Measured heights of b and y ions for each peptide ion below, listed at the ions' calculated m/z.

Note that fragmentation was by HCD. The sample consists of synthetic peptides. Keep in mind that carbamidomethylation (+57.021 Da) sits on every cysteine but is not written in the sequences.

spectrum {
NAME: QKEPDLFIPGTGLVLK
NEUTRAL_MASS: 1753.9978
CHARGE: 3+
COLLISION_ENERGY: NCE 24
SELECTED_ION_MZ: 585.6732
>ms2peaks
147.11/2% <y(1)>,
392.75/83% <y(8)++>,
429.72/18% <b(7)++>,
449.29/7% <y(9)++>,
486.26/24% <b(8)++>,
529.37/1% <y(5)>,
534.79/1% <b(9)++>,
630.42/1% <y(6)>,
687.44/5% <y(7)>,
711.37/3% <b(6)>,
784.49/100% <y(8)>,
858.44/26% <b(7)>,
897.58/3% <y(9)>,
971.52/13% <b(8)>
}

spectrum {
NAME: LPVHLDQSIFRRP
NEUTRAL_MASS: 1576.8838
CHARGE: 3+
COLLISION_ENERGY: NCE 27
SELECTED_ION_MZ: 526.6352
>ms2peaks
211.14/19% <b(2)>,
310.21/5% <b(3)>,
447.27/5% <b(4)>,
452.26/30% <y(7)++>,
509.78/14% <y(8)++>,
566.32/43% <y(9)++>,
634.85/100% <y(10)++>,
675.38/8% <b(6)>,
684.38/73% <y(11)++>,
732.91/46% <y(12)++>
}

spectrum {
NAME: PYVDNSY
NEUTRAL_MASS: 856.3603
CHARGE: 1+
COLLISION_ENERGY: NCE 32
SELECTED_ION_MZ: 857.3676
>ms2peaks
261.12/100% <b(2)>,
269.11/7% <y(2)>,
360.19/24% <b(3)>,
383.16/3% <y(3)>,
475.22/46% <b(4)>,
498.18/3% <y(4)>,
589.26/7% <b(5)>,
597.25/2% <y(5)>,
676.29/7% <b(6)>
}

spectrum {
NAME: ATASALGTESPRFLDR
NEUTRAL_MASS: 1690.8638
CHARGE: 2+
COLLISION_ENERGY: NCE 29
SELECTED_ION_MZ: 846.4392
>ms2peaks
173.09/6% <b(2)>,
175.12/100% <y(1)>,
331.16/5% <b(4)>,
402.20/28% <b(5)>,
515.28/5% <b(6)>,
550.30/8% <y(4)>,
589.30/8% <y(10)++>,
645.84/5% <y(11)++>,
681.36/8% <y(12)++>,
724.88/11% <y(13)++>,
760.40/20% <y(14)++>,
802.39/7% <b(9)>,
803.45/8% <y(6)>,
810.92/9% <y(15)++>,
890.48/15% <y(7)>,
1142.58/9% <b(12)>,
1177.60/7% <y(10)>,
1517.76/97% <b(15)>
}

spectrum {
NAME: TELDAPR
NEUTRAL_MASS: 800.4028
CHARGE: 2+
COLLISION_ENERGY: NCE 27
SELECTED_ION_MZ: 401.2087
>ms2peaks
175.12/3% <y(1)>,
231.10/47% <b(2)>,
272.17/9% <y(2)>,
286.16/2% <y(5)++>,
343.21/41% <y(3)>,
458.24/39% <y(4)>,
571.32/100% <y(5)>,
700.36/11% <y(6)>
}

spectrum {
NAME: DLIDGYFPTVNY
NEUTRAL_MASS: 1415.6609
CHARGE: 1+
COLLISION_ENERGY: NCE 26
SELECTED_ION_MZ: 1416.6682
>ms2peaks
296.12/2% <y(2)>,
342.20/1% <b(3)>,
395.19/4% <y(3)>,
457.23/1% <b(4)>,
496.24/1% <y(4)>,
514.25/2% <b(5)>,
593.29/100% <y(5)>,
677.31/14% <b(6)>,
740.36/32% <y(6)>,
824.38/20% <b(7)>,
903.42/1% <y(7)>,
921.44/1% <b(8)>,
1022.48/2% <b(9)>,
1121.55/6% <b(10)>,
1235.59/1% <b(11)>
}

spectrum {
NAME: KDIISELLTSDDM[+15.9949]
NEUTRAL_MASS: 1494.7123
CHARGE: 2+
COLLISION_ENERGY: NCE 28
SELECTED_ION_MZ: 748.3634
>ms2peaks
166.05/57% <y(1)>,
244.13/17% <b(2)>,
281.08/71% <y(2)>,
357.21/19% <b(3)>,
396.11/34% <y(3)>,
456.77/5% <b(8)++>,
470.30/48% <b(4)>,
483.14/60% <y(4)>,
557.33/13% <b(5)>,
584.19/95% <y(5)>,
665.84/6% <b(12)++>,
686.37/34% <b(6)>,
697.27/48% <y(6)>,
799.46/68% <b(7)>,
810.35/27% <y(7)>,
912.54/100% <b(8)>,
1013.59/51% <b(9)>,
1026.43/17% <y(9)>,
1100.62/13% <b(10)>,
1215.65/21% <b(11)>,
1330.67/11% <b(12)>
}

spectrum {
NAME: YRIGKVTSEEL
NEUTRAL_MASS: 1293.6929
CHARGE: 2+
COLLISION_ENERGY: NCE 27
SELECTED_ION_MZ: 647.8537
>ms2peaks
132.10/6% <y(1)>,
261.14/8% <y(2)>,
320.17/10% <b(2)>,
390.19/4% <y(3)>,
409.75/2% <b(7)++>,
433.26/4% <b(3)>,
453.26/4% <b(8)++>,
477.22/5% <y(4)>,
488.27/1% <y(9)++>,
490.28/3% <b(4)>,
517.79/32% <b(9)++>,
566.32/1% <y(10)++>,
578.27/8% <y(5)>,
582.31/100% <b(10)++>,
618.37/15% <b(5)>,
677.34/3% <y(6)>,
717.44/27% <b(6)>,
818.49/16% <b(7)>,
862.45/3% <y(8)>,
905.52/7% <b(8)>,
975.54/7% <y(9)>,
1034.56/18% <b(9)>,
1163.61/3% <b(10)>
}

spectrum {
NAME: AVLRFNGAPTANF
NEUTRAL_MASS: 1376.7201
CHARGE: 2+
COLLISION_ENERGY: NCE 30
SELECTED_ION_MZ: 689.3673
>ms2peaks
166.09/11% <y(1)>,
171.11/8% <b(2)>,
280.13/18% <y(2)>,
351.17/4% <y(3)>,
379.72/1% <b(7)++>,
415.24/2% <b(8)++>,
440.30/4% <b(4)>,
452.21/1% <y(4)>,
463.76/3% <b(9)++>,
514.29/3% <b(10)++>,
549.27/26% <y(5)>,
549.81/1% <b(11)++>,
587.37/1% <b(5)>,
606.83/1% <b(12)++>,
620.30/1% <y(6)>,
701.41/7% <b(6)>,
758.43/10% <b(7)>,
829.47/100% <b(8)>,
1027.57/10% <b(10)>,
1098.61/19% <b(11)>,
1207.62/2% <y(11)>,
1212.65/4% <b(12)>
}

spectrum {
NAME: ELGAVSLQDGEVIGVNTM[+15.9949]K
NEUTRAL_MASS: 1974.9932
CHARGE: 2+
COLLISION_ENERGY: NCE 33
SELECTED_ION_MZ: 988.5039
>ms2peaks
147.11/7% <y(1)>,
243.13/9% <b(2)>,
294.15/14% <y(2)>,
300.16/32% <b(3)>,
371.19/55% <b(4)>,
395.20/14% <y(3)>,
470.26/7% <b(5)>,
509.24/66% <y(4)>,
557.29/5% <b(6)>,
608.31/7% <y(5)>,
665.33/100% <y(6)>,
778.41/41% <y(7)>,
877.48/27% <y(8)>,
1006.52/5% <y(9)>,
1063.55/39% <y(10)>,
1178.57/41% <y(11)>,
1306.63/39% <y(12)>,
1419.71/7% <y(13)>,
1506.75/32% <y(14)>
}

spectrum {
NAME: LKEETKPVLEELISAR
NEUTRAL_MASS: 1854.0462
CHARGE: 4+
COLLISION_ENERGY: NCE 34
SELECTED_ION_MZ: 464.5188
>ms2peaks
175.12/25% <y(1)>,
223.64/4% <y(4)++>,
242.19/12% <b(2)>,
246.16/8% <y(2)>,
333.19/100% <y(3)>,
371.23/5% <b(3)>,
446.27/68% <y(4)>,
463.27/3% <b(8)++>,
500.27/3% <b(4)>,
519.81/4% <b(9)++>,
559.36/15% <y(5)>,
584.33/6% <b(10)++>,
601.32/4% <b(5)>,
648.86/9% <b(11)++>,
688.40/5% <y(6)>,
705.40/3% <b(12)++>,
729.41/5% <b(6)>,
925.54/4% <b(8)>,
1038.62/3% <b(9)>,
1167.66/2% <b(10)>,
1296.70/3% <b(11)>
}

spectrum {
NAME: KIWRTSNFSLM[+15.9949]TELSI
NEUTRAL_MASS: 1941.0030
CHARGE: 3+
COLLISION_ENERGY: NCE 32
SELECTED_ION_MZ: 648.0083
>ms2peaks
132.10/72% <y(1)>,
219.13/100% <y(2)>,
242.19/9% <b(2)>,
332.22/8% <y(3)>,
517.28/5% <b(8)++>,
560.80/11% <b(9)++>,
617.34/26% <b(10)++>,
690.86/32% <b(11)++>,
741.38/24% <b(12)++>,
805.90/44% <b(13)++>,
822.43/14% <y(7)>,
862.45/9% <b(14)++>,
1033.56/7% <b(8)>,
1233.67/8% <b(10)>
}